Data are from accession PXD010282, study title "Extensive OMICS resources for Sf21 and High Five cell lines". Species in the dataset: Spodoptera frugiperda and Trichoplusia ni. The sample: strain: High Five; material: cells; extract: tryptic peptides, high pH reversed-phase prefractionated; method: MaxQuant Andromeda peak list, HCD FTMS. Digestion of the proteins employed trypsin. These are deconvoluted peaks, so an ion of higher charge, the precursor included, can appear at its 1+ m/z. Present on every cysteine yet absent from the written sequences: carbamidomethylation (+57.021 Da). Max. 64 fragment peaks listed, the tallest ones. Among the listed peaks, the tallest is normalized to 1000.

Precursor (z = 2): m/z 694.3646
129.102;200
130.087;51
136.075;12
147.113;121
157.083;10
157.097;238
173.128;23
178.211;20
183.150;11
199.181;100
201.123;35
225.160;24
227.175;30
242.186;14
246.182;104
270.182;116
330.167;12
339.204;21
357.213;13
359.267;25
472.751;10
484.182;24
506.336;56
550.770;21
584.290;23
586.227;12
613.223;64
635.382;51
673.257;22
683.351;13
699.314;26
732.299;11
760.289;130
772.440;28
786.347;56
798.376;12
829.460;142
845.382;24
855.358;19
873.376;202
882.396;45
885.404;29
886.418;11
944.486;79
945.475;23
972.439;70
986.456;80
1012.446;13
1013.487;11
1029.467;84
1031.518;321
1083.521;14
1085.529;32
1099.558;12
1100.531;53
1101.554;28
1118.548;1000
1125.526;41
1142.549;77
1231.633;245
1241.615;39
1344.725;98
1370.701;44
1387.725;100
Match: [Carbamyl]-LISSDGHEFIVK (0.75)
Precursor neutral mass: 1386.715 Da
What each peak is:
147.113 → y1+
246.182 → y2+
359.267 → y3+
506.336 → y4+
635.382 → y5+
772.440 → y6+
829.460 → y7+
944.486 → y8+
472.751 → y8++
1031.518 → y9+
1118.548 → y10+
1231.633 → y11+
157.097 → b1+
270.182 → b2+
357.213 → b3+
882.396 → b8+
1029.467 → b9+
1142.549 → b10+
1241.615 → b11+
130.087 → y1-NH3+
1100.531 → y10-H2O+
550.770 → y10-H2O++
339.204 → b3-H2O+
129.102 → a1+
242.186 → a2+
1387.725 → precursor+
173.128 → internal-IS-CO
201.123 → internal-IS